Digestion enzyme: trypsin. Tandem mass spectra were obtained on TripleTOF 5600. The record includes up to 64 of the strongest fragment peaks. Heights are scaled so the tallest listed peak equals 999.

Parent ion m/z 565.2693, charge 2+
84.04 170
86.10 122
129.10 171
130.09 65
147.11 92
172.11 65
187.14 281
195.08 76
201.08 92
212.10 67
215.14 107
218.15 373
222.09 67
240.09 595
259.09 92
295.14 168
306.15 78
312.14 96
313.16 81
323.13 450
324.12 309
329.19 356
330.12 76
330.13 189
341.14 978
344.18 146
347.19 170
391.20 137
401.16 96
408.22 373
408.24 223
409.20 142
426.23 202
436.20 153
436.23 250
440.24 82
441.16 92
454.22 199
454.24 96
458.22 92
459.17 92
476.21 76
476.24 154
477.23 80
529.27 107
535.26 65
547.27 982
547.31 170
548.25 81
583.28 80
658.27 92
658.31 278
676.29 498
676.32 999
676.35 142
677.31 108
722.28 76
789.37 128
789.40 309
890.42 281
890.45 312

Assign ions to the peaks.
m/z 84.04: a1+
m/z 129.10: y1-H2O+
m/z 130.09: y1-NH3+
m/z 147.11: y1+
m/z 187.14: internal TL-CO
m/z 212.10: a2+
m/z 215.14: internal TL
m/z 218.15: y2+
m/z 222.09: b2-H2O+
m/z 240.09: b2+
m/z 259.09: internal EE
m/z 323.13: b3-H2O+
m/z 324.12: b3-NH3+
m/z 329.19: y3-H2O+
m/z 330.13: internal EAE
m/z 341.14: b3+
m/z 344.18: internal TLE
m/z 347.19: y3+
m/z 436.23: b4-H2O+
m/z 458.22: y4-H2O+
m/z 459.17: internal EAEE
m/z 476.24: y4+
m/z 529.27: y5-H2O+
m/z 547.27: y5+
m/z 583.28: b5+
m/z 658.31: y6-H2O+
m/z 676.32: y6+
m/z 789.40: y7+
m/z 890.45: y8+

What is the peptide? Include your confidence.
[-17.0265]-QQTLEAEEAK (near certain)

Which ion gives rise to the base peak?
Assignment for m/z 676.32: y6+, i.e. the last 6 residues (EAEEAK), charge 1+.